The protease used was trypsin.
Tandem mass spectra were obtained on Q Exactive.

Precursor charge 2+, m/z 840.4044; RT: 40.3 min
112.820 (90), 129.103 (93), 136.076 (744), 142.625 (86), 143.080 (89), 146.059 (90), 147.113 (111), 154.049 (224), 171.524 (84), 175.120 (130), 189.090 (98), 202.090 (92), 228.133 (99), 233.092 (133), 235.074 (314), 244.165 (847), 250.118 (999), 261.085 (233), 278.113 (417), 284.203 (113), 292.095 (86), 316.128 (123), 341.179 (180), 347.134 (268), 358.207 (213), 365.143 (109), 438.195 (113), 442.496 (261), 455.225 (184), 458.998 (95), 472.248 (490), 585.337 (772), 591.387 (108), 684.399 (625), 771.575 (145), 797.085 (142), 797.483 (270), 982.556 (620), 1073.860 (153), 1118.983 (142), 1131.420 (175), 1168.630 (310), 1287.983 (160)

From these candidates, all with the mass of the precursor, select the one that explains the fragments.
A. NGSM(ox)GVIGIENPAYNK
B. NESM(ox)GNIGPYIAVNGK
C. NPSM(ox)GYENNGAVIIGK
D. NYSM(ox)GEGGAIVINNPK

Answer: D (NYSM(ox)GEGGAIVINNPK). For the b and y ions, the match counts are 1 for A, 1 for B, 1 for C and 11 for D.

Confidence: very high
Assigned peaks:
129.103  y1-18
136.076  immonium Y
147.113  y1
228.133  int IN
235.074  int SM(ox)
244.165  y2
250.118  a2
261.085  b2-17
278.113  b2
292.095  int SM(ox)G
341.179  y3-17
347.134  b3-18
358.207  y3
365.143  b3
455.225  y4-17
472.248  y4
585.337  y5
684.399  y6
797.483  y7
982.556  y10
1168.630  y12